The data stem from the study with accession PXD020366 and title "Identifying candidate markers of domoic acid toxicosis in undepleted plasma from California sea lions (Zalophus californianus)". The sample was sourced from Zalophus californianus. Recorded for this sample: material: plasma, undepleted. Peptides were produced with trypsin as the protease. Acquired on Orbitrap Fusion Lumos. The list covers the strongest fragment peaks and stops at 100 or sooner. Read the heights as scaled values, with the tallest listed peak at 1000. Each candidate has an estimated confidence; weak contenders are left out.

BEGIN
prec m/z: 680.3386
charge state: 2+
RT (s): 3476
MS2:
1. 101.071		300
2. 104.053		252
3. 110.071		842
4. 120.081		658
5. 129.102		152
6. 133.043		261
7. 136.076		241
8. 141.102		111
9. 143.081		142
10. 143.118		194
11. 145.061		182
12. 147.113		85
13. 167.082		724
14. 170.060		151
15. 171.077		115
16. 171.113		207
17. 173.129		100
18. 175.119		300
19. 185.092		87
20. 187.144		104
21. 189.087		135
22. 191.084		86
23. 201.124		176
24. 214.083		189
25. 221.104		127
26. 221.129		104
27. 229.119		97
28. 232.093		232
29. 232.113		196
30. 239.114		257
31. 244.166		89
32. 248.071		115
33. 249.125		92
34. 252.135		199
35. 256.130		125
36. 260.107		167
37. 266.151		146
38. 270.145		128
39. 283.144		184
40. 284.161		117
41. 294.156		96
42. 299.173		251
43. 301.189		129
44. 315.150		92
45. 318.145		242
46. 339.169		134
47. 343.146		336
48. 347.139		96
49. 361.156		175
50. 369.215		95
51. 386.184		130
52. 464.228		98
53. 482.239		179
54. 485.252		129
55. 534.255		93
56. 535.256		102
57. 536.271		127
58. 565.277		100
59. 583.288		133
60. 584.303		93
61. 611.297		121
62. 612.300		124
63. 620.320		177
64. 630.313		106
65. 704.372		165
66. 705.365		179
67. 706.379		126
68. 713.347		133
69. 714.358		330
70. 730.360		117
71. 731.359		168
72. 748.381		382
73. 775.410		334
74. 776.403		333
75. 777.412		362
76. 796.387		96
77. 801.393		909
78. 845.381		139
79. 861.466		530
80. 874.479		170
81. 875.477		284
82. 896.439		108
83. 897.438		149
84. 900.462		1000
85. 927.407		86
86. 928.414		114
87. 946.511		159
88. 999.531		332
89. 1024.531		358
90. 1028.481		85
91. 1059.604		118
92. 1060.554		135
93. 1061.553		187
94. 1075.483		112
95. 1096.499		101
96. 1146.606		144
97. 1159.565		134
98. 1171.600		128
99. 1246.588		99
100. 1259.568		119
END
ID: LSC(cam)VVSGFTFN(deam)K
Confidence: 85%
Competing matches: another sequence or form, 15%
Formula: C61H94N14O19S
Error: +6.3 ppm
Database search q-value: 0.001
Measured neutral mass: 1358.663 Da
Residues the ladder does not order: G7-N11
Matched peaks: 120.081 (F immonium), 147.113 (y1+), 173.129 (a2+), 201.124 (b2+), 343.146 (b3-H2O+), 361.156 (b3+), 714.358 (y6+), 801.393 (y7+), 900.462 (y8+), 999.531 (y9+), 1159.565 (y10+), 1246.588 (y11+)